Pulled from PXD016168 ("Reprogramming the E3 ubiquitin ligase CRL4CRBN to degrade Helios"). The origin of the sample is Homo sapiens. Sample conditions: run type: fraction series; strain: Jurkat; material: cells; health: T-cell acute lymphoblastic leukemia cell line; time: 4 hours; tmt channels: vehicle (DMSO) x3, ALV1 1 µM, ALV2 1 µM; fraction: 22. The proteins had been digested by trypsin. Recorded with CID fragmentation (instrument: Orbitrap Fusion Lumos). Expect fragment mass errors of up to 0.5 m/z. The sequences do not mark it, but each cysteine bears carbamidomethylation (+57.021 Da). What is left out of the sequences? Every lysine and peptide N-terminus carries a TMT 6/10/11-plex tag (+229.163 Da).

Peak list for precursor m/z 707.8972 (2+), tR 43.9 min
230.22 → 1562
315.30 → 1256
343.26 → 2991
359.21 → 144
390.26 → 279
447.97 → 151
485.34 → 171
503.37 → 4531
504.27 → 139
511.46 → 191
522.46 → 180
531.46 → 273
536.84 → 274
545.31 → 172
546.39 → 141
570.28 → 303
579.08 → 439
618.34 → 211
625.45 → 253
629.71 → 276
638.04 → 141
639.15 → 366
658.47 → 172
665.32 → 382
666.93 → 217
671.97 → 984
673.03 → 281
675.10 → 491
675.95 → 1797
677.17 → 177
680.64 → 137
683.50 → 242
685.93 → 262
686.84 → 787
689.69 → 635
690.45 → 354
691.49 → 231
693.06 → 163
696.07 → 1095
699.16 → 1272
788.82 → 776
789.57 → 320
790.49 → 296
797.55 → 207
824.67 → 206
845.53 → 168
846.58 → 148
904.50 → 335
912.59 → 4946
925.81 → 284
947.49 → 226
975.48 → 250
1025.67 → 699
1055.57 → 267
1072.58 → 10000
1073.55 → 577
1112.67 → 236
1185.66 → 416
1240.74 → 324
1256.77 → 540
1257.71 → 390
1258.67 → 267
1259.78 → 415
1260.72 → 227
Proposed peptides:
* LPANTADISQR - 99%
Modified residues: only the fixed ones; Chemical formula: C57[13C]4H104N17[15N]O20; Monoisotopic mass: 1413.7779 Da; Precursor mass error: +1.4 ppm; Source protein: Probable E3 ubiquitin-protein ligase HERC1 (HERC1, Q15751); Location: 4782-4792; Species: Homo sapiens; Measured neutral mass: 1413.780 Da; Residues whose order the peaks leave open: T5-A6
Fragment assignments: 315.30: a1, 343.26: b1, 390.26: y3, 503.37: y4, 504.27: y4 iso1, 536.84: y10^2, 618.34: y5, 625.45: b4, 699.16: parent-H2O^2, 797.55: b6, 904.50: y8, 912.59: b7, 975.48: y9, 1025.67: b8, 1055.57: y10-NH3, 1072.58: y10, 1073.55: y10 iso1, 1112.67: b9, 1240.74: b10